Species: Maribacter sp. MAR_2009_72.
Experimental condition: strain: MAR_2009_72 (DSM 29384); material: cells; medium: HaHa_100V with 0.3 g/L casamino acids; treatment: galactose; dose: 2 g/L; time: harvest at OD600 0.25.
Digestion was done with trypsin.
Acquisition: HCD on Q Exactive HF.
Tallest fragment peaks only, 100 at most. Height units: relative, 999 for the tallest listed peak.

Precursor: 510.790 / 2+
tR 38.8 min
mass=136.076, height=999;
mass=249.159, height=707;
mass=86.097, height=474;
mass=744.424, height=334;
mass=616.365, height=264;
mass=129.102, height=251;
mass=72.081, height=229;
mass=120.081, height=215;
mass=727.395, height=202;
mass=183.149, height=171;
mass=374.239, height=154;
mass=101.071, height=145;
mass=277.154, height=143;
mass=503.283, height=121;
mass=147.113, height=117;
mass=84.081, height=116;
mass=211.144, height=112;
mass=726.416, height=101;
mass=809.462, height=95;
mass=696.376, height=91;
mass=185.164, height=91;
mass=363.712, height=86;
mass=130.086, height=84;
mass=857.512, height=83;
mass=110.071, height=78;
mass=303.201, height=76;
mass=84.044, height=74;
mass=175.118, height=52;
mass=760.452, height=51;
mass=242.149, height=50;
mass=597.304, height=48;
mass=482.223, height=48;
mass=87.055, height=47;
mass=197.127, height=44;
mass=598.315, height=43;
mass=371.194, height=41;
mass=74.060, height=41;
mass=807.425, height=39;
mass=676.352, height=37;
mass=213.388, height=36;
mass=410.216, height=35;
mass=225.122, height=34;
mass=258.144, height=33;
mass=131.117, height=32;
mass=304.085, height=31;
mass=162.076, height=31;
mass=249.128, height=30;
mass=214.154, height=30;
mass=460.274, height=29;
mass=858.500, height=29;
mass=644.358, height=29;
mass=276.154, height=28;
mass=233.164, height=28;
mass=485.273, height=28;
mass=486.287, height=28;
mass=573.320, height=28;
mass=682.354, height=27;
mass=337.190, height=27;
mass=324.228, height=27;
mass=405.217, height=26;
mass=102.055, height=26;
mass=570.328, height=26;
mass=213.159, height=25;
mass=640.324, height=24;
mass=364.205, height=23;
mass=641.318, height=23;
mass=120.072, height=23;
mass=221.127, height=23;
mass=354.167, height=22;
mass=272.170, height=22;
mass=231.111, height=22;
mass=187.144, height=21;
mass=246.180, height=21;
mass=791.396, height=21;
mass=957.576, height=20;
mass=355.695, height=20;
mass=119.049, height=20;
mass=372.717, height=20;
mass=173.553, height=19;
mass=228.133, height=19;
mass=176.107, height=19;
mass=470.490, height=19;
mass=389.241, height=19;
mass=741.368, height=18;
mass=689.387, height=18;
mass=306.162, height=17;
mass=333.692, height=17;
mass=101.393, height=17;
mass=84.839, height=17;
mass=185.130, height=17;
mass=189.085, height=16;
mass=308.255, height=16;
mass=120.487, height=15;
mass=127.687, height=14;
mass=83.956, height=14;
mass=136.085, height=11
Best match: YLQLEAGVK
Probability correct: 0.99
Not ruled out: none found
Modifications: none
Calculated mass: 1019.5651 Da
Explained intensity: 67%
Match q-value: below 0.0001
Measured neutral mass: 1019.565 Da
Order not shown by the fragments: none
Ion assignments:
136.08  Y immonium
249.16  a2
86.10  L/I immonium
744.42  y7
616.37  y6
129.10  y1-H2O
72.08  V immonium
727.40  y7-NH3
374.24  y4
101.07  Q immonium
277.15  b2
503.28  y5
147.11  y1
84.08  K-NH3 immonium
726.42  y7-H2O
363.71  y7-H2O 2+
130.09  y1-NH3
857.51  y8
303.20  y3
84.04  E-H2O immonium
242.15  internal LQ
371.19  internal QLE
214.15  internal LQ-CO
485.27  y5-H2O
405.22  b3
102.06  E immonium
364.21  y7-NH3 2+
246.18  y2
372.72  y7 2+
228.13  internal AGV